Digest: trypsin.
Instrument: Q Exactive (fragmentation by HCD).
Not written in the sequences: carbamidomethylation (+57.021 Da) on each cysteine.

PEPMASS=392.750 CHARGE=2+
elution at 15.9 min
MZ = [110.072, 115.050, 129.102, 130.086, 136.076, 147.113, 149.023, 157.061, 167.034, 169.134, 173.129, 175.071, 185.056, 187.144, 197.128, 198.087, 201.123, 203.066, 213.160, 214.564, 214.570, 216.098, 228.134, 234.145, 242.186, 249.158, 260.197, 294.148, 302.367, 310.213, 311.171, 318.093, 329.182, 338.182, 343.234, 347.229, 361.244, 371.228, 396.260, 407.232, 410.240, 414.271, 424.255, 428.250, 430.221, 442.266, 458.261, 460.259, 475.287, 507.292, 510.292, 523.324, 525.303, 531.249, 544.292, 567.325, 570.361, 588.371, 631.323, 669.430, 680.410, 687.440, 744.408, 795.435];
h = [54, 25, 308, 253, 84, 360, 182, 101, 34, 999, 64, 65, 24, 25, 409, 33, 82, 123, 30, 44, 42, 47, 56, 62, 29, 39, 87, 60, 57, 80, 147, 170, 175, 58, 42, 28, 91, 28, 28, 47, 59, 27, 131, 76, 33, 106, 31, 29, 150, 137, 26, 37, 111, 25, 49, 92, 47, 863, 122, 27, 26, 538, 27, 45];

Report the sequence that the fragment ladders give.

The precursor at m/z 392.750, charge 2+, has a neutral mass of 783.485 Da.

Take water plus a proton (19.018) as the start and read the y series from the C-terminus:
y1 147.113: +128.095 = K
y2 260.197: +113.084 = L/I
y3 361.244: +101.047 = T
y4 475.287: +114.043 = N
y5 588.371: +113.084 = L/I
y6 687.440: +99.069 = V
Interval from the last y ion to the full peptide (MH+): 97.05 = P

b series, N-terminal residue first, counted from a proton (1.007):
b2 197.128: +196.121 = a gap consistent with P + V
b3 310.213: +113.085 = L/I
b4 424.255: +114.042 = N
b5 525.303: +101.048 = T
The whole peptide (MH+ - H2O) lies 241.18 above the last b ion, matching a gap consistent with K + L/I

The matched peptide is PVINTIK, calculated mass 783.485 Da. Note that the steps do not separate L from I.

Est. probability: 99%
Peak identities: 129.10 y1-H2O; 130.09 y1-NH3; 147.11 y1; 169.13 a2; 197.13 b2; 198.09 internal NT-H2O; 213.16 internal VI; 216.10 internal NT; 228.13 internal IN; 242.19 y2-H2O; 260.20 y2; 310.21 b3; 311.17 internal INT-H2O; 329.18 internal INT; 343.23 y3-H2O; 361.24 y3; 396.26 a4; 407.23 b4-NH3; 424.26 b4; 428.25 internal VINT; 442.27 internal INTI; 458.26 y4-NH3; 475.29 y4; 507.29 b5-H2O; 525.30 b5; 570.36 y5-H2O; 588.37 y5; 669.43 y6-H2O; 687.44 y6